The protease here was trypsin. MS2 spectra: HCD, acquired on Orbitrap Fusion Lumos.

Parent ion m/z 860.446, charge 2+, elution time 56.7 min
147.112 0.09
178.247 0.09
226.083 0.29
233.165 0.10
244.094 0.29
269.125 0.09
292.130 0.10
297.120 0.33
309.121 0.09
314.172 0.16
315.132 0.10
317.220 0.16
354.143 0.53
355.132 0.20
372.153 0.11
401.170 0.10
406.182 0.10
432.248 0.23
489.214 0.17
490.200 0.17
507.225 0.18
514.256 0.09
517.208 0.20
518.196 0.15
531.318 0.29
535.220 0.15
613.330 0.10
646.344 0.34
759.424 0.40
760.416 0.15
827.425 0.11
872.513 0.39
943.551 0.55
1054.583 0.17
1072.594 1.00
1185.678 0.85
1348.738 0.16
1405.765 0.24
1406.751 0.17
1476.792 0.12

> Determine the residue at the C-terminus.
The residue is lysine (K).

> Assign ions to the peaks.
147.112: y1, 317.220: y3, 432.248: y4, 531.318: y5, 646.344: y6, 759.424: y7, 872.513: y8, 943.551: y9, 1072.594: y10, 1185.678: y11, 1348.738: y12, 1405.765: y13, 1476.792: y14, 244.094: b2, 315.132: b3, 372.153: b4, 535.220: b5, 1054.583: y10-H2O, 226.083: b2-H2O, 297.120: b3-H2O, 354.143: b4-H2O, 517.208: b5-H2O, 518.196: b5-NH3, 507.225: a5, 292.130: AGY internal, 314.172: IEA internal, 401.170: DVDA internal

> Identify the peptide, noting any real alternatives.
ENAGYIEALLDVDAVK
Chance of being right: 99%